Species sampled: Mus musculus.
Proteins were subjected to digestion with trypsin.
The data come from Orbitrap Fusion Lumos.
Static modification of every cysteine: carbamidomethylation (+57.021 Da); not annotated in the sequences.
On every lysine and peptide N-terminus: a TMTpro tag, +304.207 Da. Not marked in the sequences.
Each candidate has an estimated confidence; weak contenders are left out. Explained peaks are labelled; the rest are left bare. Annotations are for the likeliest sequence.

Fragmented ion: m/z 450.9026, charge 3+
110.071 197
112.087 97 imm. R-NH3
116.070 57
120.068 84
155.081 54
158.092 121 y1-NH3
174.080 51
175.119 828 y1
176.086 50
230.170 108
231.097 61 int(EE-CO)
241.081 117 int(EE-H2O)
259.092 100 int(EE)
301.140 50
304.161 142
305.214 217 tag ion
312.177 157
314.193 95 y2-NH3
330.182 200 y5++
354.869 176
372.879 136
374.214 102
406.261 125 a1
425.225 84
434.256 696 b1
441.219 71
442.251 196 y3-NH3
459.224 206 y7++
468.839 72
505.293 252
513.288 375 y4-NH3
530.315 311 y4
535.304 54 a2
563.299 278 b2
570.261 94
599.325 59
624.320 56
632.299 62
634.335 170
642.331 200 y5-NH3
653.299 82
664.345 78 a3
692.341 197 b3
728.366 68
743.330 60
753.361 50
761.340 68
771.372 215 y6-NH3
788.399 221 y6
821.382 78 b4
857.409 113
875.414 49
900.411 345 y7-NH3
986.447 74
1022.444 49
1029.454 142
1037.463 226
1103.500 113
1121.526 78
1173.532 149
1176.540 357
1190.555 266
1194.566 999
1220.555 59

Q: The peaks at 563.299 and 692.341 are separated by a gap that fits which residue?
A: The separation is 129.042, consistent with glutamate (E) at residue mass 129.043.

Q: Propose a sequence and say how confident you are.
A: EEEEAQRR
P(correct): 0.99
Runners-up: none in contention

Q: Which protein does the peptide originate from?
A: GRB10-interacting GYF protein 2 (Gigyf2, Q6Y7W8), residues 854 to 861.

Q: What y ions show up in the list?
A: y1, y4, y5, y6 and y7.

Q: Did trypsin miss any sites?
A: 1, after R7.